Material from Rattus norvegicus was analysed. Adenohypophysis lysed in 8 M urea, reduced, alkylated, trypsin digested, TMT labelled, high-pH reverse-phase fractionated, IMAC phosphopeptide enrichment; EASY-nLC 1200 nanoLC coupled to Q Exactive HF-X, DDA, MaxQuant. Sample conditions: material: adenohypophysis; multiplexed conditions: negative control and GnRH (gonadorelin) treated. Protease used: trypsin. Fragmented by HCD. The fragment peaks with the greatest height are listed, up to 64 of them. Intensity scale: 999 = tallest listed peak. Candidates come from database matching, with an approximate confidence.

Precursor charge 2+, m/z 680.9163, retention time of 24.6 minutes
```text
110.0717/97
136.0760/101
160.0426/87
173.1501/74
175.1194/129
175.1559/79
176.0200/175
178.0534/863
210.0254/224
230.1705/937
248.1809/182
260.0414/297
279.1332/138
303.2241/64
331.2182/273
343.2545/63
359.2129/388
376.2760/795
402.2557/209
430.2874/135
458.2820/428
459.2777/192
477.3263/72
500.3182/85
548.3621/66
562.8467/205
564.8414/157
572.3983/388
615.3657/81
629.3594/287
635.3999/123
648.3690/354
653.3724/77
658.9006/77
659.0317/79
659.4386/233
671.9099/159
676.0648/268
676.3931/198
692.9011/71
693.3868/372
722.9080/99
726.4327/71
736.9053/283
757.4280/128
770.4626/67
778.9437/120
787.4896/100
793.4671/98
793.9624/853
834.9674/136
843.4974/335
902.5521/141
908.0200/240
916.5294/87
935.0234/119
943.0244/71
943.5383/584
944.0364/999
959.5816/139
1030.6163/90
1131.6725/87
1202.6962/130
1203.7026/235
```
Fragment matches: 376.28 [y1] | 477.33 [y2] | 548.36 [y3] | 635.40 [y4] | 902.55 [y7] | 959.58 [y8] | 1030.62 [y9] | 331.22 [b1] | 402.26 [b2] | 459.28 [b3] | 726.43 [b6] | 787.49 [y6-H2O] | 303.22 [a1] | 671.91 [precursor-H2O++] | 230.17 [cleaved tag]
Hits:
  (tmt)-TAGPGLSATK(tmt) (0.99)
Theoretical neutral mass: 1359.8128 Da
Intensity explained: 24%
Bonds covered: 7 of 9
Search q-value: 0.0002
Source protein: Uncharacterized protein RGD1565059_predicted (C2h3orf33, A6JVP2)
Residues whose order the peaks leave open: P4-L6